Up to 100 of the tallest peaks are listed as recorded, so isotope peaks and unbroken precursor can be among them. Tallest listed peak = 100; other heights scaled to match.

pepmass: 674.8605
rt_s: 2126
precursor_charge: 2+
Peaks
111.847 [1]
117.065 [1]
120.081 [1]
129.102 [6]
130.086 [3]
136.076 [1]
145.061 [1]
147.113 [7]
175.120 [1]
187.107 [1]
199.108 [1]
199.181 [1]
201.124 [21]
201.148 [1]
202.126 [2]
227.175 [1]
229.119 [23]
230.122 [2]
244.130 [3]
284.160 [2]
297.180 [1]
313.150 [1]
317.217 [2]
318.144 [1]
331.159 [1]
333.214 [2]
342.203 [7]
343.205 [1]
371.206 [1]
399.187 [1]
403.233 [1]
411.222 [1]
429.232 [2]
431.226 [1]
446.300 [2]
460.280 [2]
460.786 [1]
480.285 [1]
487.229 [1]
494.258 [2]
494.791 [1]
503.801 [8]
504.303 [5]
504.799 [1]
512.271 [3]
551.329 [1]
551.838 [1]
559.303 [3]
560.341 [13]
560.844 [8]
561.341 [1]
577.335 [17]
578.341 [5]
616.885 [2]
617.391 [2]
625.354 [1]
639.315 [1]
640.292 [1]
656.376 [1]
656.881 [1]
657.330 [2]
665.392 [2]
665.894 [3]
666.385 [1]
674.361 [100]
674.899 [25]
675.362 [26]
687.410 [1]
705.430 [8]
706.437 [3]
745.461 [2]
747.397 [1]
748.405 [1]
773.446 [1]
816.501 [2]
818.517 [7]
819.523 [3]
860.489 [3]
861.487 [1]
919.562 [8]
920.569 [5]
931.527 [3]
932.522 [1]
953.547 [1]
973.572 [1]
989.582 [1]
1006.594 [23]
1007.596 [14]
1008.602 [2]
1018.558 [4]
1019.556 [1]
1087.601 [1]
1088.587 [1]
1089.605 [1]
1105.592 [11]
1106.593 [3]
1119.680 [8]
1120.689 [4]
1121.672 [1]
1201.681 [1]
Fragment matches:
- 147.113: y1
- 333.214: y3
- 446.300: y4
- 745.461: y6
- 816.501: y7
- 931.527: y8
- 1018.558: y9
- 1105.592: y10
- 145.061: b2
- 244.130: b3
- 331.159: b4
- 129.102: y1-H2O
- 130.086: y1-NH3
- 313.150: b4-H2O
- 117.065: a2
- 1019.556: y9 isotope
- 1106.593: y10 isotope
Ranked matches:
1. SGVSSDAWLLSVK (99%)
Modified residues: none
Formula: C60H97N15O20
Monoisotopic mass: 1347.7034 Da
Precursor mass error: +2.2 ppm
Backbone bonds with an ion: 9 of 12
Protein match: Sporulation domain-containing protein (Celly_1425, F0RHY8)
Residues: 303-315
Species: Cellulophaga lytica
Apparently also in the isolation window: DLLSTLKPYGIK (2+, m/z 674.40): b2 229.119, y3 317.217, b3 342.203, b4 429.232, y4 480.285, y5 577.335, y6 705.430, y7 818.517, y8 919.562, y9 1006.594, y10 1119.680, b11 1201.681

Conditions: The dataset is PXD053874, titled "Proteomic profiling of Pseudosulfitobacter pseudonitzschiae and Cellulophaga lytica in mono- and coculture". Species listed for the study: Cellulophaga lytica and Pseudosulfitobacter pseudonitzschiae. Recorded for this sample: material: cells from agar colonies; medium: RMAR agar (1.2% agar). The enzyme used for digestion was trypsin. Instrument = Orbitrap Exploris 480; fragmentation = HCD.